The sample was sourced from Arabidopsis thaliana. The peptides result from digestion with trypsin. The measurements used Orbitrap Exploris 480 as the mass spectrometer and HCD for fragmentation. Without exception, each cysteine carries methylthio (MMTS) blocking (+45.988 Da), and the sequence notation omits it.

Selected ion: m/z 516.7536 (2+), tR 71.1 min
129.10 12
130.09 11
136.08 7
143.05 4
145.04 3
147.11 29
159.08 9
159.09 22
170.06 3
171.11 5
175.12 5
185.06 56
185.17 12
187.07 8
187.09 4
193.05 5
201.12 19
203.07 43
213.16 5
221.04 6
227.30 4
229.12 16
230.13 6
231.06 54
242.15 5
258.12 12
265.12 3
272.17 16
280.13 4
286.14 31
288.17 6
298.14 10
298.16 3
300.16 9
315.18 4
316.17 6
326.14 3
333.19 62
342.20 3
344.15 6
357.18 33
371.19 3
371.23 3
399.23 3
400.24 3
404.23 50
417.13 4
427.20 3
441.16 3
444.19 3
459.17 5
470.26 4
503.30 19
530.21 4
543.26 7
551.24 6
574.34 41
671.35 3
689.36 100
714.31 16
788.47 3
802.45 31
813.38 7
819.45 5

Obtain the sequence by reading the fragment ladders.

Taking the precursor at m/z 516.7536 with its charge of 2+, we get a neutral mass of 1031.493 Da.

For the y series, read from the C-terminus and start from water plus a proton (19.018):
y1 147.11: +128.09 = K
y2 333.19: +186.08 = W
y3 404.23: +71.04 = A
y4 503.30: +99.07 = V
y5 574.34: +71.04 = A
y6 689.36: +115.02 = D
y7 802.45: +113.09 = L/I
Between the last y ion and the whole peptide (MH+): 230.05 = perhaps D + D

The b ladder begins at 1.007 (a proton) and is read from the N-terminus:
b2 231.06: +230.05 = perhaps D + D
b3 344.15: +113.09 = L/I
b4 459.17: +115.02 = D
b5 530.21: +71.04 = A

These singly charged ions give only part of the sequence: <230.05>LDAVAWK. Leu and Ile weigh the same, so both are written L.

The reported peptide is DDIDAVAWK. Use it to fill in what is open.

230.05: DD, 230.054 by calculation
Total: 1031.492 Da calculated, 1031.493 Da from the precursor.

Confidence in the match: 99%
Marked peaks: y1 = 147.11; y2 = 333.19; y3 = 404.23; y4 = 503.30; y5 = 574.34; y6 = 689.36; y7 = 802.45; b2 = 231.06; b3 = 344.15; b4 = 459.17; b5 = 530.21; y1-H2O = 129.10; y1-NH3 = 130.09; y2-H2O = 315.18; y2-NH3 = 316.17; y6-H2O = 671.35; b3-H2O = 326.14; b4-H2O = 441.16; a2 = 203.07; int(DA-CO) = 159.08; int(AV) = 171.11; int(DA) = 187.07; int(DI-CO) = 201.12; int(DI) = 229.12; int(AW-CO) = 230.13; int(AVA) = 242.15; int(AW) = 258.12; int(DAV) = 286.14; int(IDA) = 300.16; int(DAVA) = 357.18; int(IDAV) = 399.23; immonium W = 159.09